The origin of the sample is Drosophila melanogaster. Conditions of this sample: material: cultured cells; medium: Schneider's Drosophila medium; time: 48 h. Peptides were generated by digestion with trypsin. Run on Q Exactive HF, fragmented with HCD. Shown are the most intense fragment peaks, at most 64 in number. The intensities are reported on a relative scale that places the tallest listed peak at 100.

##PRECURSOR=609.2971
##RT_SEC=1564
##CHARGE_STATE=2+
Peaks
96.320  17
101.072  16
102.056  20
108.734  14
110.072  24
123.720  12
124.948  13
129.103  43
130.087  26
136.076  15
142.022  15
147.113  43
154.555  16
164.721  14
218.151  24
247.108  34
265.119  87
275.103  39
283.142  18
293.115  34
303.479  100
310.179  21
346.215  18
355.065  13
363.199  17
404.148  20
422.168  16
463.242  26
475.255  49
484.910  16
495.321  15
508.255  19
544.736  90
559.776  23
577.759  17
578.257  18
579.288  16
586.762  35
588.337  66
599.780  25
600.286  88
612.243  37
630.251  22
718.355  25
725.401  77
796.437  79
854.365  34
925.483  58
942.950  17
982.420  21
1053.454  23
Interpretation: EYEAHIEQAK - 90%
Modified residues: none
Precursor mass error: +5.9 ppm
Intensity explained: 63%
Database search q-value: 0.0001
Protein's organism: Drosophila melanogaster
Observed mass: 1216.580 Da
Fragment annotation:
101.072  imm(Q)
102.056  a1
110.072  imm(H)
129.103  y1-H2O
130.087  y1-NH3
136.076  imm(Y)
147.113  y1
218.151  y2
265.119  a2
275.103  b2-H2O
293.115  b2
346.215  y3
363.199  y6^2
404.148  b3-H2O
463.242  y8^2
475.255  y4
508.255  int(HIEQ)
588.337  y5
600.286  precursor-H2O^2
612.243  b5-H2O
630.251  b5
725.401  y6
796.437  y7
854.365  b7-H2O
925.483  y8
982.420  b8-H2O
1053.454  b9-H2O